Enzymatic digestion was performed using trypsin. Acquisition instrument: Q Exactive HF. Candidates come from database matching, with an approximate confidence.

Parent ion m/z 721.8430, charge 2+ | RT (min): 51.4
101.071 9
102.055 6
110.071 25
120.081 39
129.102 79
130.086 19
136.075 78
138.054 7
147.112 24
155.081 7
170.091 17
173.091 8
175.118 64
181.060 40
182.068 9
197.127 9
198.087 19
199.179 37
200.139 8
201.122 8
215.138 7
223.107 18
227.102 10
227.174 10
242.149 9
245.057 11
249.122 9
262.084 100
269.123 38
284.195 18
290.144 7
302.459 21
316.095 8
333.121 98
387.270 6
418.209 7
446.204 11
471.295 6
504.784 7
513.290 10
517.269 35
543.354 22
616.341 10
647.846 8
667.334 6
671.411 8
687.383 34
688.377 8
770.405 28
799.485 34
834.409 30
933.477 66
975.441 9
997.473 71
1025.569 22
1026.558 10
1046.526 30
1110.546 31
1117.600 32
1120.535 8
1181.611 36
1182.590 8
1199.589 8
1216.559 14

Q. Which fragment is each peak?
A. immonium Y (136.08); y1 (175.12); b2-CH4SO (198.09); b2-NH3 (245.06); b2 (262.08); b3-CH4SO (269.12); y2 (290.14); b3-NH3 (316.10); b3 (333.12); a4 (418.21); b4 (446.20); y4 (517.27); y5 (616.34); y7 (834.41); y8-CH4SO (933.48); y8 (997.47); y9 (1110.55); y10-CH4SO (1117.60)

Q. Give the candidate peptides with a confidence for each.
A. NM(ox)ALYM(ox)AVNIDR (near certain)